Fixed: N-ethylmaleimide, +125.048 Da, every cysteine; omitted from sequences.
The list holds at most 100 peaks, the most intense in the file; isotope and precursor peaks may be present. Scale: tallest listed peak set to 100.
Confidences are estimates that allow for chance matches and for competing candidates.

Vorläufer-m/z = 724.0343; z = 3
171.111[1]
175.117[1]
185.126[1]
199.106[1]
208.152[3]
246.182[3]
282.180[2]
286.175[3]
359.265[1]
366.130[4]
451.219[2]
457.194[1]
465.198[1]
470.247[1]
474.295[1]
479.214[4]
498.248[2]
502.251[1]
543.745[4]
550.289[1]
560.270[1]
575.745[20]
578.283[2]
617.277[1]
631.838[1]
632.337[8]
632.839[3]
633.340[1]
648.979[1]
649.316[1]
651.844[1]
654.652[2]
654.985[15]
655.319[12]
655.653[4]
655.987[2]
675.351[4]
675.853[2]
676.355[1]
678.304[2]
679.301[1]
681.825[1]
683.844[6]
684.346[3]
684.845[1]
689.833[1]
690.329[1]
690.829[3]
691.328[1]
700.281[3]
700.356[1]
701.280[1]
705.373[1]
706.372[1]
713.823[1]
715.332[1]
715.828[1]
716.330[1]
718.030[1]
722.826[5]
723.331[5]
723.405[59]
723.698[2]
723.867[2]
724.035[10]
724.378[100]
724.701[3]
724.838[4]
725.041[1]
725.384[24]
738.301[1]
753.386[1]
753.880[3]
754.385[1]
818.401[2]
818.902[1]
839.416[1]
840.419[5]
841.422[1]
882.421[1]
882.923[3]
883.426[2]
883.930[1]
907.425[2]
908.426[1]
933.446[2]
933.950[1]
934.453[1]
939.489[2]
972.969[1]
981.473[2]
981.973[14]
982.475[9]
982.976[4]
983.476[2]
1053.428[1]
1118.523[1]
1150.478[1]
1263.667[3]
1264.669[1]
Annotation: y1 +R(+10.01) = 185.126, y2 +T = 286.175, y4 +SE = 502.251, y5 +D = 617.277, y6 +K(+8.01) = 753.386, y7 +S = 840.419, y8 +V = 939.489, y8^2 = 470.247, y11 +PNL = 1263.667, y11^2 = 632.337, y14^2 +GAD = 753.880, y15^2 +E = 818.401, y16^2 +E = 882.923, y17^2 +T = 933.446, y18^2 +P = 981.973, y18^3 = 654.985, b2 +AK(+8.01) = 208.152, b9 = 907.425, b11 +PN = 1118.523, y3-H2O^2 = 199.106, y18-H2O^2 = 972.969, b14-H2O^2 = 700.356, prec-H2O^3 = 718.030, prec^3 = 724.035, int(PTEE) = 457.194, y11^2 isotope = 632.839, y11^2 2nd isotope = 633.340, y18^3 isotope = 655.319, y18^3 2nd isotope = 655.653, y18^3 3rd isotope = 655.987, y14^2 isotope = 754.385, y15^2 isotope = 818.902, y7 isotope = 841.422, y16^2 isotope = 883.426, y16^2 2nd isotope = 883.930, b9 isotope = 908.426, y17^2 isotope = 933.950, y17^2 2nd isotope = 934.453, y18^2 isotope = 982.475, y18^2 2nd isotope = 982.976, y18^2 3rd isotope = 983.476, y11 isotope = 1264.669
Call: AK(+8.01)PTEEGADPNLVSK(+8.01)DSETR(+10.01)
Reliability: 99%
Modified residues: a heavy SILAC label on K2, a heavy SILAC label on K15 and a heavy SILAC label on R20; Elemental formula: C70[13C]18H146N18[15N]8O36; Error: +2.3 ppm; Share of listed intensity explained: 30%; Cleavages seen: 14 of 19; Organism: Drosophila melanogaster; Observed mass: 2169.081 Da; Residues the ladder does not order: A1-K2, G7-D9, P10-N11, S17-E18

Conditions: The analysed material came from Drosophila melanogaster. Conditions of this sample: strain: S2R+; material: cells; silac mix: Hakai knockdown (heavy) vs lacZ control knockdown (light), forward. Protease used: trypsin. Instrument and fragmentation method: Q Exactive Plus, HCD.